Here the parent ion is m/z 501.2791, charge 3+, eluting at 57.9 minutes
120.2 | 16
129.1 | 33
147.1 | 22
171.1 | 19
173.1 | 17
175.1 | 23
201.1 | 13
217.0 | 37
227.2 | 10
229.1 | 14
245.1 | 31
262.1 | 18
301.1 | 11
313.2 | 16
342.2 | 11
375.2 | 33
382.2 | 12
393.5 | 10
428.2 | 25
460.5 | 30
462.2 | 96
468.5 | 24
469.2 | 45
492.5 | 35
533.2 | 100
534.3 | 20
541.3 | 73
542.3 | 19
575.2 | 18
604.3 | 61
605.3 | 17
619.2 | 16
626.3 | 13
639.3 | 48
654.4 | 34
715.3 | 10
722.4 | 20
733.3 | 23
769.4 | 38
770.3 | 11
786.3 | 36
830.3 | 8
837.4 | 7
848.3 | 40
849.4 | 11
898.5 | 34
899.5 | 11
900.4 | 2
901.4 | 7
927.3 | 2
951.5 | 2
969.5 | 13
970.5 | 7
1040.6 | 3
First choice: KAIDLIDEAASSIR [98%]
Mods: none; Error: +0.5 ppm; Intensity explained: 56%; Bond coverage: 10 of 13; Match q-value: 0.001; Observed mass: 1500.815 Da; Specificity: one end was not made by the enzyme; Order not shown by the fragments: K1-I3, S12-I13
Peak annotations: [(175.1, "y1"), (375.2, "y3"), (462.2, "y4"), (533.2, "y5"), (604.3, "y6"), (733.3, "y7"), (848.3, "y8"), (313.2, "b3"), (428.2, "b4"), (541.3, "b5"), (654.4, "b6"), (769.4, "b7"), (898.5, "b8"), (969.5, "b9"), (1040.6, "b10"), (715.3, "y7-18"), (830.3, "y8-18"), (951.5, "b9-18"), (534.3, "y5 isotope"), (542.3, "b5 isotope"), (605.3, "y6 isotope"), (770.3, "b7 isotope"), (849.4, "y8 isotope"), (899.5, "b8 isotope"), (970.5, "b9 isotope")]

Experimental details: Proteolysis was carried out with trypsin. The mass spectrometer used was Orbitrap Fusion, with HCD as the fragmentation method. The fragment scans are low resolution (about ±0.5 m/z).